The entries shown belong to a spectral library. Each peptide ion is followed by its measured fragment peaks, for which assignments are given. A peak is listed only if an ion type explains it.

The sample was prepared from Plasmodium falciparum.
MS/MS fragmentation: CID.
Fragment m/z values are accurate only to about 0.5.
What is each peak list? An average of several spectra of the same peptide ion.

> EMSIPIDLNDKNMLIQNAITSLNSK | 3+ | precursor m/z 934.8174
649.36 [57] [y6]
762.49 [67] [y7]
947.58 [68] [y9]
952.69 [44] [y17^2]
1009.25 [43] [y18^2]
1012.30 [116] [b18-18^2]
1066.77 [63] [y19^2]
1075.64 [94] [y10]
1076.55 [56] [y10 13C]
1123.22 [34] [y20^2]
1171.88 [999] [y21^2 or b21^2]
1188.59 [66] [y11]
1271.93 [104] [y23^2]
How sure: 99%

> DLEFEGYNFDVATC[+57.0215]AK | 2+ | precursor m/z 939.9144
550.34 [457] [y5]
634.36 [249] [b5]
649.40 [210] [y6]
761.62 [546] [y13^2]
836.51 [168] [b7-18]
854.41 [321] [b7]
882.68 [446] [y15^2]
911.48 [367] [y8]
1025.55 [953] [y9]
1026.55 [441] [y9 13C]
1115.48 [124] [b9]
1188.57 [259] [y10]
1189.59 [200] [y10 13C]
1245.58 [999] [y11]
1246.61 [709] [y11 13C]
1329.56 [262] [b11]
1330.59 [148] [b11 13C]
1374.66 [383] [y12]
1375.67 [322] [y12 13C]
1400.63 [192] [b12]
1401.61 [123] [b12 13C]
1521.73 [209] [y13]
How sure: 99%

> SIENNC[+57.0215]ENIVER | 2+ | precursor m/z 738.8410
304.21 [411] [y2]
403.26 [999] [y3]
516.32 [340] [y4]
574.45 [299] [y9^2]
630.31 [738] [y5]
695.29 [169] [y11^2]
759.44 [335] [y6]
919.41 [405] [y7]
1033.48 [349] [y8]
1057.36 [331] [b9-17]
1074.41 [277] [b9]
1147.43 [279] [y9]
1148.47 [170] [y9 13C]
How sure: 99%